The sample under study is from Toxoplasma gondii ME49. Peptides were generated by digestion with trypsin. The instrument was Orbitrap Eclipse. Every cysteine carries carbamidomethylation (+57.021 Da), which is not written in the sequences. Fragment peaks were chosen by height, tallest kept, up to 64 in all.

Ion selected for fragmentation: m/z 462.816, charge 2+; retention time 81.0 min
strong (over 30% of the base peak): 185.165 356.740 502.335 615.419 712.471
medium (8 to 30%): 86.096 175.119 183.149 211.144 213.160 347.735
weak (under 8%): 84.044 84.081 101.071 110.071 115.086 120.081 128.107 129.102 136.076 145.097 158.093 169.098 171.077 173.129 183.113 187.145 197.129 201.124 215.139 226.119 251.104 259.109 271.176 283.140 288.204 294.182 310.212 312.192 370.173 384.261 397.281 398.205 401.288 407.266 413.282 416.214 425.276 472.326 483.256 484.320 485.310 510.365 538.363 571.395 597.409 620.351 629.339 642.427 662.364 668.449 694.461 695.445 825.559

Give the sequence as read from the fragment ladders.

Precursor record: m/z 462.816 | charge 2+ | neutral mass 923.617 Da.

y ladder, starting at 19.018 for water plus a proton, read from the C-terminus:
y1 175.119: +156.101 = R
y2 288.204: +113.085 = L/I
y3 401.288: +113.084 = L/I
y4 502.335: +101.047 = T
y5 615.419: +113.084 = L/I
y6 712.471: +97.052 = P
y7 825.559: +113.088 = L/I
The gap from the last y ion to the whole peptide (MH+) is 99.07, which corresponds to V

b series, reading in from the N-terminus, initial value a proton (1.007):
b2 213.160: +212.153 = maybe L/I + V; order not shown
b3 310.212: +97.052 = P

VLPLTLLR is the matched peptide, and its calculated mass is 923.617 Da. The masses do not tell L from I, so that choice is not read from the ladders.

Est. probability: 99%
Interpreted peaks: {"175.119": "y1+", "288.204": "y2+", "401.288": "y3+", "502.335": "y4+", "615.419": "y5+", "712.471": "y6+", "356.740": "y6++", "825.559": "y7+", "413.282": "y7++", "213.160": "b2+", "310.212": "b3+", "158.093": "y1-NH3+", "271.176": "y2-NH3+", "384.261": "y3-NH3+", "484.320": "y4-H2O+", "485.310": "y4-NH3+", "597.409": "y5-H2O+", "694.461": "y6-H2O+", "695.445": "y6-NH3+", "347.735": "y6-H2O++", "185.165": "a2+", "183.149": "LP-CO internal", "187.145": "LT-CO internal", "197.129": "LT-H2O internal", "211.144": "LP internal", "215.139": "LT internal", "294.182": "PLT-H2O internal", "312.192": "PLT internal", "425.276": "LPLT internal", "538.363": "PLTLL internal", "86.096": "Imm-L/I"}